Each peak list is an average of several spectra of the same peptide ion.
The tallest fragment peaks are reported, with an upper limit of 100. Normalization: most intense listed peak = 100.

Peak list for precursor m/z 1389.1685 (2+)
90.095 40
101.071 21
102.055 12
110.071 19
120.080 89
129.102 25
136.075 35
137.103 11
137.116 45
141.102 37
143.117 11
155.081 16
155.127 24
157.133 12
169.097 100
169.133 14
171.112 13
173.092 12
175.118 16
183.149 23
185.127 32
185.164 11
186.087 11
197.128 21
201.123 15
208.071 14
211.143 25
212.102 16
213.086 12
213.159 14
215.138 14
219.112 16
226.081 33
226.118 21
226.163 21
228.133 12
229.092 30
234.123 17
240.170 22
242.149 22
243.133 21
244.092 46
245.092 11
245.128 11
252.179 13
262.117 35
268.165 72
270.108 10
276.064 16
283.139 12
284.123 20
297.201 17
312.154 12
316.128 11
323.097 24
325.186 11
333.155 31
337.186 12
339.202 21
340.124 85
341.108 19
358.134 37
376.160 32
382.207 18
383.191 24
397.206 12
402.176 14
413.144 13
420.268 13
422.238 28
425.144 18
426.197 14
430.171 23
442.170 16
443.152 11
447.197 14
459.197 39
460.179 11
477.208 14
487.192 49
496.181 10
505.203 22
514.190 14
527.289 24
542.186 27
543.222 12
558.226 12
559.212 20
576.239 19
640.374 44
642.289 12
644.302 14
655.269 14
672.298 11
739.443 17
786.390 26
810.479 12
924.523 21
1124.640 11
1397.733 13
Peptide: ENNFALPAVNC[Carboxymethyl]VGTDSINAVLETAAK[Carboxymethyl]
Estimated probability: 60%
Peak labels: b2 +EN = 244.092 | b3 +N = 358.134 | b4 +F = 505.203 | b5 +A = 576.239 | b2-H2O = 226.081 | b3-H2O = 340.124 | b3-NH3 = 341.108 | b4-H2O = 487.192 | b5-H2O = 558.226 | b5-NH3 = 559.212 | b6-NH3 = 672.298 | a1 = 102.055 | a4 = 477.208 | int(PAV) = 268.165 | int(NFA) = 333.155 | int(NNF) = 376.160 | int(PAVN) = 382.207 | int(NNFA) = 447.197 | int(PAVNC[Carboxymethyl]) = 543.222 | int(PAVNC[Carboxymethyl]V) = 642.289 | immonium F = 120.080 | b2 iso1 = 245.092

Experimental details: Taxon: Escherichia coli. Fragmentation was carried out by HCD.